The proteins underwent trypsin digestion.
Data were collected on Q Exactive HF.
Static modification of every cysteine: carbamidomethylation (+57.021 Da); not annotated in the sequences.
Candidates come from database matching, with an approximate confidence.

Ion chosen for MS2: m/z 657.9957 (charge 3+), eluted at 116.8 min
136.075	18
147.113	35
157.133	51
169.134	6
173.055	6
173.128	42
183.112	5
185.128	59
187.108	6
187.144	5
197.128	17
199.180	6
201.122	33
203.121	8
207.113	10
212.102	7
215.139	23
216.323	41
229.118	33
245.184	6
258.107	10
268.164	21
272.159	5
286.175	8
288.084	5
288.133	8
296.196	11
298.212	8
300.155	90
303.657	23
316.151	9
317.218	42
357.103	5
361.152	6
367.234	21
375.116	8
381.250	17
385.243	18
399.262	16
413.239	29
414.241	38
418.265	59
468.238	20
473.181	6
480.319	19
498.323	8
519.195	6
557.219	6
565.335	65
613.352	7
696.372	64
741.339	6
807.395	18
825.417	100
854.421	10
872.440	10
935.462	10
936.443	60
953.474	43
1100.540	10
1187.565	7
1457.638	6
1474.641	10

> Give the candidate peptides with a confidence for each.
LAITVDGDSFQEMFTGIK (confidence 0.99)

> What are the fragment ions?
147.113 -> y1+ | 157.133 -> a2+ | 173.055 -> int DG | 185.128 -> b2+ | 187.144 -> int IT-CO | 197.128 -> int IT-H2O | 201.122 -> y4-NH3++ | 215.139 -> int IT | 258.107 -> int QE | 268.164 -> int AIT-H2O | 272.159 -> int TGI | 286.175 -> int AIT | 288.084 -> int DGD | 298.212 -> b3+ | 316.151 -> int TVD | 317.218 -> y3+ | 375.116 -> int DGDS | 381.250 -> b4-H2O+ | 385.243 -> int AITV | 399.262 -> b4+ | 418.265 -> y4+ | 468.238 -> y8-H2O++ | 480.319 -> b5-H2O+ | 498.323 -> b5+ | 565.335 -> y5+ | 613.352 -> b6+ | 696.372 -> y6+ | 807.395 -> y7-H2O+ | 825.417 -> y7+ | 854.421 -> b9-H2O+ | 872.440 -> b9+ | 935.462 -> y8-H2O+ | 936.443 -> y8-NH3+ | 953.474 -> y8+ | 1100.540 -> y9+ | 1187.565 -> y10+ | 1457.638 -> y13-NH3+ | 1474.641 -> y13+

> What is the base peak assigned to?
Identity of m/z 825.417: y7+ - the last 7 residues (EMFTGIK), charge 1+.